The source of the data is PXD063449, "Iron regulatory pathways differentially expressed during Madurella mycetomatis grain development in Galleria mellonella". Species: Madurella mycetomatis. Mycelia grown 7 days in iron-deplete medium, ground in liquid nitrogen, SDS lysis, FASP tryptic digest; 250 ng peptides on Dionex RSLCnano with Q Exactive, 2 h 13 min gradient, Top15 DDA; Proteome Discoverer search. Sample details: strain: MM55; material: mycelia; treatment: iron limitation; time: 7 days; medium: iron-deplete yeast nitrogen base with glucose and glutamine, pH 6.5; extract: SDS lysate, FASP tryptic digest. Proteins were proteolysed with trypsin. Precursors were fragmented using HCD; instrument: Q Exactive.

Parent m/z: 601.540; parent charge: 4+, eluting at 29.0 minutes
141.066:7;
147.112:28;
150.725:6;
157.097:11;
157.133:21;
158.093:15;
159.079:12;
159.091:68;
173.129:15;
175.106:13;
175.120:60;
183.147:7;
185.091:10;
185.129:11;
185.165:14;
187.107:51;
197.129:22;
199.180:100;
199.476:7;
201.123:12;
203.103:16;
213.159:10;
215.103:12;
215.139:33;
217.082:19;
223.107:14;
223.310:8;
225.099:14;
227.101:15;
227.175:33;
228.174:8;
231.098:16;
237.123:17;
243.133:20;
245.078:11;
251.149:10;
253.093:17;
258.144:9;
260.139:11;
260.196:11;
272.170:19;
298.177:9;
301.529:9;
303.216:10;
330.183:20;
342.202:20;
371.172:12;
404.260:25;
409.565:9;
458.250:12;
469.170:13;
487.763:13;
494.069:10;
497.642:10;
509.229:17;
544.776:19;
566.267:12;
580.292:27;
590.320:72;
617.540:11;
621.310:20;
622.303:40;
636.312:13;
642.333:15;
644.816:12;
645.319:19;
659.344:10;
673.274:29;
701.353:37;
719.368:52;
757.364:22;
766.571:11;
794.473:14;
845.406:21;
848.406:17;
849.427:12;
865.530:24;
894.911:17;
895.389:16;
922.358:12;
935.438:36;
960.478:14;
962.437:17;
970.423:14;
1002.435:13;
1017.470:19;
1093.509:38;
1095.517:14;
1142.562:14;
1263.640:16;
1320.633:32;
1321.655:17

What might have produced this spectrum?
#1 LITTWSEDHGGLSASEEGETKR, confident

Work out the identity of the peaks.
175.120 y1+, 303.216 y2+, 404.260 y3+, 590.320 y5+, 719.368 y6+, 848.406 y7+, 935.438 y8+, 1093.509 y10+, 1320.633 y13+, 894.911 y17++, 227.175 b2+, 158.093 y1-NH3+, 701.353 y6-H2O+, 199.180 a2+, 258.144 internal GLS, 469.170 internal SEDH, 159.091 imm W

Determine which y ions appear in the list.
y1, y2, y3, y5, y6, y7, y8, y10, y13 and y17.

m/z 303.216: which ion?
Ion y2+ is the peak at m/z 303.216: the last 2 residues (KR), charge 1+.

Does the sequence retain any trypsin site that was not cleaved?
1 in total, after K21.

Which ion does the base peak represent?
At m/z 199.180: a2+, corresponding to the first 2 residues (LI), charge 1+, minus CO.